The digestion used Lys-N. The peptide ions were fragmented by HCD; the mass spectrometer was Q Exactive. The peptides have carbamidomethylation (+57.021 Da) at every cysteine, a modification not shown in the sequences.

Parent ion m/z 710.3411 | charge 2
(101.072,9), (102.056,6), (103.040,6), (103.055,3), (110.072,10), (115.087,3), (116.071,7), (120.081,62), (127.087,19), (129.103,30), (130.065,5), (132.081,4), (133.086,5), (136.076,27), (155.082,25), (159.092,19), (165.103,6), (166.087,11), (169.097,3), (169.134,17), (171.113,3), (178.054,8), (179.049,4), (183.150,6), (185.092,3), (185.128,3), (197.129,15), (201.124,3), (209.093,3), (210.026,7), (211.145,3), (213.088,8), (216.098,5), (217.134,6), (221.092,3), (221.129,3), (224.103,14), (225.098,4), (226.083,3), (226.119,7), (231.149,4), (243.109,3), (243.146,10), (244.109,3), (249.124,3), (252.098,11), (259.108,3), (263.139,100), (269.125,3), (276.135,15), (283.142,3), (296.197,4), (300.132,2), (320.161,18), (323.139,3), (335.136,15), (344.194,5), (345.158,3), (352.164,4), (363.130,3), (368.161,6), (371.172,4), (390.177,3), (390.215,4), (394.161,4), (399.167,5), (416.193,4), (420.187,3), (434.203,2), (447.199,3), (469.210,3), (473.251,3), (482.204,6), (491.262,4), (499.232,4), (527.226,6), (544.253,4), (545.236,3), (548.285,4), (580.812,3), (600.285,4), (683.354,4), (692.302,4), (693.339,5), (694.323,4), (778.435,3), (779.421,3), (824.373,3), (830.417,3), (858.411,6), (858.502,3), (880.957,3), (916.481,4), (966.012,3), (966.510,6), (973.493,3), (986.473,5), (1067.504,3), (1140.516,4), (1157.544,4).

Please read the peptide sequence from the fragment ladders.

Since the precursor at m/z 710.3411 has charge 2+, its neutral mass is 1418.668 Da.

The y-ion series, read from the C-terminus, with a start of 19.018 (water plus a proton):
y1 166.087: +147.069 = F
y2 263.139: +97.052 = P
y3 320.161: +57.022 = G
y4 434.203: +114.042 = N
Last y ion to MH+: 985.47 = an unread stretch

b series read N-terminus first; origin at a proton (1.007):
b2 243.146: +242.139 = possibly E + L/I, or K + N
b3 344.194: +101.048 = T
b4 491.262: +147.068 = F
b5 548.285: +57.023 = G
b7 858.411: +310.126 = possibly F + Y
b8 986.473: +128.062 = Q
b10 1157.544: +171.071 = possibly G + N
Delta mass, final b ion to full peptide (MH+ minus water): 244.12 = possibly F + P, or L/I + M

These steps get as far as <gap 242.139>TFG<gap 310.126>QNGPF, leaving the gaps open.

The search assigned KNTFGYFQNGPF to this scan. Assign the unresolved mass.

Gap 242.139 -> KN (242.138)
Gap 310.126 -> YF (310.132)
Peptide mass: 1418.662 Da (calculated).

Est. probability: 99%
Assigned peaks: 166.087 = y_1 +F, 263.139 = y_2 +P, 320.161 = y_3 +G, 434.203 = y_4 +N, 243.146 = b_2 +KN, 344.194 = b_3 +T, 491.262 = b_4 +F, 548.285 = b_5 +G, 858.411 = b_7 +YF, 986.473 = b_8 +Q, 1157.544 = b_10 +NG, 416.193 = y_4-H2O, 545.236 = y_5-NH3, 692.302 = y_6-NH3, 226.119 = b_2-NH3, 473.251 = b_4-H2O, 693.339 = b_6-H2O, 694.323 = b_6-NH3, 1140.516 = b_10-NH3, 830.417 = a_7, 269.125 = int(NGP), 300.132 = int(QNG), 368.161 = int(FGY), 390.177 = int(FQN), 420.187 = int(NTFG), 447.199 = int(FQNG), 469.210 = int(TFGY), 101.072 = imm Q, 120.081 = imm F, 136.076 = imm Y